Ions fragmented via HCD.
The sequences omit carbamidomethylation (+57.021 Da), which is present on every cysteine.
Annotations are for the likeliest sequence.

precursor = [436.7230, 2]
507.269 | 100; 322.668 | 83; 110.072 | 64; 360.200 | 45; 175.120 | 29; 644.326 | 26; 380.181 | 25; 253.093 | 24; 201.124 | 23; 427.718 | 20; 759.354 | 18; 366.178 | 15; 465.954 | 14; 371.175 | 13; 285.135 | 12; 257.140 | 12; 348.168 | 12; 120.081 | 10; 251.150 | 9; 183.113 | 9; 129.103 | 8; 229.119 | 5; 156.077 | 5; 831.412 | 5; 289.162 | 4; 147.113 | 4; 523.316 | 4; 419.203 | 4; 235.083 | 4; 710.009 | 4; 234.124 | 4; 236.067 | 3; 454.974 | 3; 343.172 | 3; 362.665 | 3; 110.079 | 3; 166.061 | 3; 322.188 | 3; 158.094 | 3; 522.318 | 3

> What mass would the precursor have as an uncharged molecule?
871.431 Da, which is the difference m/z − 1.00728 multiplied by 2.

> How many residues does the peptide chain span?
7 residues in total.

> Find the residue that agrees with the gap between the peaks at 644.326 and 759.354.
Observed 115.028, residue mass 115.027, matched to aspartate (D).

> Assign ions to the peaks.
110.072 immonium H, 120.081 immonium F, 158.094 y1-NH3, 175.120 y1, 201.124 a2, 229.119 b2, 253.093 internal DH, 257.140 internal HF-CO, 285.135 internal HF, 289.162 y2, 322.668 y5 2+, 343.172 y3-NH3, 348.168 b3-H2O, 360.200 y3, 366.178 b3, 371.175 y6-H2O 2+, 380.181 y6 2+, 427.718 prec-H2O 2+, 507.269 y4, 644.326 y5, 759.354 y6

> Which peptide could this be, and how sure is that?
LDHFANR 0.99

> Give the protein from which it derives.
Neurogenic locus notch homolog protein 1 (NOTCH1, P46531), residues 2081 to 2087 (shared; other genes: 2).

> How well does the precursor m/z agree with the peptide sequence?
Calculated m/z: 436.7223; error: +1.6 ppm.

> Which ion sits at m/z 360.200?
Peak m/z 360.200 -> y3: the last 3 residues (ANR), charge 1+.